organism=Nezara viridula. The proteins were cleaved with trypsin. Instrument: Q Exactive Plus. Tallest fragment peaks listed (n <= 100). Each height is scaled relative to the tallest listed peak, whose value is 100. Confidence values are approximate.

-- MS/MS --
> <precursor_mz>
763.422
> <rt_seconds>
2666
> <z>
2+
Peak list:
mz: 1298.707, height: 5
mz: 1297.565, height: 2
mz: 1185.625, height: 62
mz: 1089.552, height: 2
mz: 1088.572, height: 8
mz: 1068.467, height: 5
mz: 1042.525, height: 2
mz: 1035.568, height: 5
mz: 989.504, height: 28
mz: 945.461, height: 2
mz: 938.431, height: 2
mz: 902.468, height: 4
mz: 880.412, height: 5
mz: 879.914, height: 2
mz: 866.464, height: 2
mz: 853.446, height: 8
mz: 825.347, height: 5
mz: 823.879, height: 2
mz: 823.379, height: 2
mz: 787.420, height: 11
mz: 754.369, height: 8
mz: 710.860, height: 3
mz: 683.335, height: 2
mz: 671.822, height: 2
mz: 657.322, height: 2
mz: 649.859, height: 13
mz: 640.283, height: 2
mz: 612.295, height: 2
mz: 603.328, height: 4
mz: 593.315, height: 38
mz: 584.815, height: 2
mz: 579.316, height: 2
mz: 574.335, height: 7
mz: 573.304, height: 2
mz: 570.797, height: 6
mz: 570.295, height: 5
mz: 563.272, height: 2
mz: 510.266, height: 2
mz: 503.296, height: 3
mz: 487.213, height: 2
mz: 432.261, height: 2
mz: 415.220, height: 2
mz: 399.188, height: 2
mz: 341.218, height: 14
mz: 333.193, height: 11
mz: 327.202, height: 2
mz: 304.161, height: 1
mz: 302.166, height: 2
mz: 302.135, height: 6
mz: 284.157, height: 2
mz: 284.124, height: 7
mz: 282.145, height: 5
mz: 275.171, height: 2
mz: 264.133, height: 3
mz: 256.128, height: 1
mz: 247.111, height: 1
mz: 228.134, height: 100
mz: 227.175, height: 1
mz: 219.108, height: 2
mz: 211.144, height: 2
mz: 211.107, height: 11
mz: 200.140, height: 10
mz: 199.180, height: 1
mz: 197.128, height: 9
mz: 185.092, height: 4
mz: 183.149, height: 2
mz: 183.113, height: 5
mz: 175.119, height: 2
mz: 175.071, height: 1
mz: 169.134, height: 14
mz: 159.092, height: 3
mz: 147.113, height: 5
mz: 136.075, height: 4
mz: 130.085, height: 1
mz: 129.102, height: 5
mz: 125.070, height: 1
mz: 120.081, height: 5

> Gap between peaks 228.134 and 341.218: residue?
Taking the difference yields 113.084, in agreement with leucine or isoleucine (L/I), residue mass 113.084.

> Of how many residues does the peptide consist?
Residue count: 14.

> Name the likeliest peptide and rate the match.
INLPVSDNVAAVWK 0.99

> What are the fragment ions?
129.102 -> y1-H2O; 130.085 -> y1-NH3; 147.113 -> y1; 159.092 -> immonium W; 169.134 -> internal PV-CO; 183.149 -> internal LP-CO; 197.128 -> internal PV; 200.140 -> a2; 211.107 -> b2-NH3; 211.144 -> internal LP; 228.134 -> b2; 284.124 -> internal VSD-H2O; 302.135 -> internal VSD; 333.193 -> y2; 341.218 -> b3; 399.188 -> internal PVSD; 432.261 -> y3; 503.296 -> y4; 574.335 -> y5; 593.315 -> y11^2; 612.295 -> internal PVSDNV; 649.859 -> y12^2; 853.446 -> b8; 902.468 -> y8; 989.504 -> y9; 1088.572 -> y10; 1185.625 -> y11; 1298.707 -> y12

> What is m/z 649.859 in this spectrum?
m/z: 649.859 | Ion: y12^2 | Description: the last 12 residues (LPVSDNVAAVWK), charge 2+

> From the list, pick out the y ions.
y1, y2, y3, y4, y5, y8, y9, y10, y11 and y12.